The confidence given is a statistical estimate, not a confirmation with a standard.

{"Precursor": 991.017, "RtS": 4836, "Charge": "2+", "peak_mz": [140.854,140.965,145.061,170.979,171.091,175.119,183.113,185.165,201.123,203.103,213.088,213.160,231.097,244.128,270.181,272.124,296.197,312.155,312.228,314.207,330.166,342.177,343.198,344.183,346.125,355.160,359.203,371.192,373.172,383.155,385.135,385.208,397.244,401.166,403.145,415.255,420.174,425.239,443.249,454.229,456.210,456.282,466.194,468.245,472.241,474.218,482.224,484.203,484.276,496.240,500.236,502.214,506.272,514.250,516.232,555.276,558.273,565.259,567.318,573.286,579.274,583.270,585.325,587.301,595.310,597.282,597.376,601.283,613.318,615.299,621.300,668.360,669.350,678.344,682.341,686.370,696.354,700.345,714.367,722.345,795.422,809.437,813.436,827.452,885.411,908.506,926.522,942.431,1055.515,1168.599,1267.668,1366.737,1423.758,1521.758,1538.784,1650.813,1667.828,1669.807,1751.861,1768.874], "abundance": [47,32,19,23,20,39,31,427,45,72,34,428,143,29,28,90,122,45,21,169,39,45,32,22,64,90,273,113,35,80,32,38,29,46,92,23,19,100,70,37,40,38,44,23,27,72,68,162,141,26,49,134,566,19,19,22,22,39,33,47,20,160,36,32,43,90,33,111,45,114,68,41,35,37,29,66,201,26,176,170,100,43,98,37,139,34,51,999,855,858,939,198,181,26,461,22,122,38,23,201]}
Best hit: IVTEN[Deamidated]GVVIIGYTDFPSR, 0.99
Matched intensity: 80%; Observed mass: 1980.019 Da; Order not fixed by the main ion series: I1-V2, P16-S17
Fragment ions: 175.119 y1 | 359.203 y3 | 506.272 y4 | 621.300 y5 | 722.345 y6 | 885.411 y7 | 942.431 y8 | 1055.515 y9 | 1168.599 y10 | 1267.668 y11 | 1366.737 y12 | 1423.758 y13 | 1538.784 y14 | 1667.828 y15 | 1768.874 y16 | 213.160 b2 | 314.207 b3 | 443.249 b4 | 558.273 b5 | 615.299 b6 | 714.367 b7 | 813.436 b8 | 926.522 b9 | 342.177 y3-NH3 | 1521.758 y14-NH3 | 1650.813 y15-NH3 | 1751.861 y16-NH3 | 296.197 b3-H2O | 425.239 b4-H2O | 597.282 b6-H2O | 696.354 b7-H2O | 795.422 b8-H2O | 908.506 b9-H2O | 185.165 a2 | 415.255 a4 | 587.301 a6 | 686.370 a7 | 183.113 internal VT-H2O | 201.123 internal VT | 203.103 internal TE-CO | 213.088 internal TE-H2O | 231.097 internal TE | 272.124 internal N[Deamidated]GV | 312.155 internal VTE-H2O | 312.228 internal VVI | 330.166 internal VTE | 346.125 internal TEN[Deamidated] | 371.192 internal N[Deamidated]GVV | 401.166 internal EN[Deamidated]GV | 403.145 internal TEN[Deamidated]G

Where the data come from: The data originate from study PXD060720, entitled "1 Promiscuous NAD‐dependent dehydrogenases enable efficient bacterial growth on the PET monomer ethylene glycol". Taxon: Paracoccus denitrificans SD1. Sample details: material: cells. Protein cleavage by trypsin. For these measurements the instrument was Orbitrap Exploris 480 and fragmentation was done by HCD.